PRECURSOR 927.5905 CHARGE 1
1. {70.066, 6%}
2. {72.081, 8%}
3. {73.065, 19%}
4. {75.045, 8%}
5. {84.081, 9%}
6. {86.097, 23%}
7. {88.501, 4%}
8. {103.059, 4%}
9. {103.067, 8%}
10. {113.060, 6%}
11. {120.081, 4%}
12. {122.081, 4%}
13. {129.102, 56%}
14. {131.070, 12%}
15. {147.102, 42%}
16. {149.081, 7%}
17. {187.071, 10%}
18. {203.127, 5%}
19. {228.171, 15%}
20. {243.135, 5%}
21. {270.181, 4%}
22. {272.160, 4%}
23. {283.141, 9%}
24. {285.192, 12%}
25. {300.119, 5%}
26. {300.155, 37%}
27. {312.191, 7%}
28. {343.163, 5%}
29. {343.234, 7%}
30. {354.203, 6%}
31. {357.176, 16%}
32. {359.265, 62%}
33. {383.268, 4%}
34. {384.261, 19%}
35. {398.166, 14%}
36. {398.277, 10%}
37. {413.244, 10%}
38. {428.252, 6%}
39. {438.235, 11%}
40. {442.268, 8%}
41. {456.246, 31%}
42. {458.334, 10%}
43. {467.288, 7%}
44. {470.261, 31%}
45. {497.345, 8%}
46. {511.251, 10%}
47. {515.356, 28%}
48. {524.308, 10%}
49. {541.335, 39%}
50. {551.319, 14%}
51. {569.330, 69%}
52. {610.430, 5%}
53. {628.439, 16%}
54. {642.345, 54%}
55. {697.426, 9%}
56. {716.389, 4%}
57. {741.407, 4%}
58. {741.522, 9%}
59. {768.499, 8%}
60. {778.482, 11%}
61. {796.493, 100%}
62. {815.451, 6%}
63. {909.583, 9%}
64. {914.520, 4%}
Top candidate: GEIIGVKVL
Conf.: very strong, 99%
Could also be: none in contention
Precursor error: +3.4 ppm; Intensity explained: 59%; Bond coverage: 7 of 8; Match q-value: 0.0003; From protein: Inorganic pyrophosphatase (PPA1, Q15181); Protein's organism: Homo sapiens; Neutral mass: 926.583 Da
Interpreted peaks: imm. V = 72.081, imm. K-NH3 = 84.081, imm. L/I = 86.097, b2 = 187.071, internal VK = 228.171, internal EI = 243.135, internal IGV = 270.181, a3 = 272.160, internal GVK = 285.192, b3 = 300.155, y3 = 359.265, internal IIGV = 383.268, internal GVKV = 384.261, internal IGVK = 398.277, b4 = 413.244, a5 = 442.268, y4 = 458.334, b5 = 470.261, y5 = 515.356, a6 = 541.335, b6-H2O = 551.319, b6 = 569.330, y6 = 628.439, b7 = 697.426, y7 = 741.522, a8 = 768.499, b8-H2O = 778.482, b8 = 796.493, prec-H2O = 909.583

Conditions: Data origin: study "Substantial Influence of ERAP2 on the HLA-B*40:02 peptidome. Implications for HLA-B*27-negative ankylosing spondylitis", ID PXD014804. Derived from Homo sapiens. Sample details: strain: HMy2.C1R transfected with HLA-B*40:02; material: B lymphoblastoid cells; extract: HLA class I-bound peptides (W6/32 immunoaffinity, acid elution). The peptides were measured without protease digestion. Measured on Q Exactive (HCD).